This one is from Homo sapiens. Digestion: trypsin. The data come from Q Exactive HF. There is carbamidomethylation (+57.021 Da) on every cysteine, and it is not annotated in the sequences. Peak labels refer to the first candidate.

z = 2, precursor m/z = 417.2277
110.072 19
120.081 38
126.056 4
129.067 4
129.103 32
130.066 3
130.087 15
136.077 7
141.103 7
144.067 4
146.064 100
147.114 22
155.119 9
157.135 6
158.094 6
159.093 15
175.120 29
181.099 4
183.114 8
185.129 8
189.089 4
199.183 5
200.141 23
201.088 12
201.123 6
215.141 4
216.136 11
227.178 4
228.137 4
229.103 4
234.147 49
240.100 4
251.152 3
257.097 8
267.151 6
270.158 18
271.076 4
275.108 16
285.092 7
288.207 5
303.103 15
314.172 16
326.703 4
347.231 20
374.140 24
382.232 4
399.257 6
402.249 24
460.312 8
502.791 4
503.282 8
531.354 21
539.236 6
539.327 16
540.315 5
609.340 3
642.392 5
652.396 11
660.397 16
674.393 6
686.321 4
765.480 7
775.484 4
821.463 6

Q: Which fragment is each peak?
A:
- 129.103: y(1)-H2O
- 130.087: y(1)-NH3
- 146.064: a(1)
- 147.114: y(1)
- 157.135: int. AL-CO
- 183.114: int. IS-H2O
- 185.129: int. AL
- 199.183: int. LI-CO
- 201.088: int. EA
- 201.123: int. IS
- 216.136: y(2)-H2O
- 227.178: int. LI
- 234.147: y(2)
- 275.108: a(2)
- 285.092: b(2)-H2O
- 303.103: b(2)
- 314.172: int. EAL
- 347.231: y(3)
- 374.140: b(3)
- 460.312: y(4)
- 531.354: y(5)
- 642.392: y(6)-H2O
- 660.397: y(6)

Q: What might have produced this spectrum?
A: [Acetyl]-MEALISK
Estimated probability: 85%

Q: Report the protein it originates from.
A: Laminin subunit gamma-2 (LAMC2, Q13753), residues 630 to 636.

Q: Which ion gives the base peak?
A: It is a(1) at m/z 146.064: the first residue (M), charge 1+, minus CO.